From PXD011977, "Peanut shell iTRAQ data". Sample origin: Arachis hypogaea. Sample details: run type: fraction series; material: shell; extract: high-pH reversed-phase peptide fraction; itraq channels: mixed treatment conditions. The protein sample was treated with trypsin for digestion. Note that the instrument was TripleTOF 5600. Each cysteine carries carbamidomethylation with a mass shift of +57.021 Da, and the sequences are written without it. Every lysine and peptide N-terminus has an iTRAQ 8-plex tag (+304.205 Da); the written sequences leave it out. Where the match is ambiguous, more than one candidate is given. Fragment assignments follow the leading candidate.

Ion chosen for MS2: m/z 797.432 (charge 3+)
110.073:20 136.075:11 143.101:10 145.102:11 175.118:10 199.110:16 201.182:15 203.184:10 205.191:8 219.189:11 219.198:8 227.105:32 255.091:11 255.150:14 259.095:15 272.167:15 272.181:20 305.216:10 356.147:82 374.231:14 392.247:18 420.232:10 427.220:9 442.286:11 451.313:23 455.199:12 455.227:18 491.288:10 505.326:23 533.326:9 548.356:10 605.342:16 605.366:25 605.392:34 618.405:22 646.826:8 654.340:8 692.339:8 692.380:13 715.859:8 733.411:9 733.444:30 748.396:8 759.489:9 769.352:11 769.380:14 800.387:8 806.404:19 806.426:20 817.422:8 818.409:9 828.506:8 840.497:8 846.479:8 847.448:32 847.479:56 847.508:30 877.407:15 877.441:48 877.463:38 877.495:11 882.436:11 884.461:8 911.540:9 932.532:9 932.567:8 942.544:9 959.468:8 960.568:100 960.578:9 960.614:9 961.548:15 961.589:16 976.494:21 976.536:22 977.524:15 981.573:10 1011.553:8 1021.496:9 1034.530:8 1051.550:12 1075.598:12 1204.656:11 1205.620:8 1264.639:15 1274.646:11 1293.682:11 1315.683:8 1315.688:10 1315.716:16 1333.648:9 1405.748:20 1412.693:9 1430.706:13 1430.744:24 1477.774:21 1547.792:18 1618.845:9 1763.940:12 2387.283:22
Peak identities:
mz,ion
175.12,y1
272.17,y2
442.29,y4
605.34,y5
692.38,y6
806.43,y7
877.46,y8
976.54,y9
1075.60,y10
1204.66,y11
1333.65,y12
1430.74,y13
715.86,y13++
392.25,b1
505.33,b2
618.41,b3
733.44,b4
847.48,b5
960.57,b6
1315.72,b9
255.15,y2-NH3
1315.68,y12-H2O
1412.69,y13-H2O
942.54,b6-H2O
356.15,PEE internal
136.08,Y immonium
305.22,whole tag
Proposed peptide: SIIDNLPEEVVANSYGLPR
ID confidence: confident
Bond coverage: 17 of 18; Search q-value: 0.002; Precursor neutral mass: 2389.274 Da; Residues the ladder does not order: G16-L17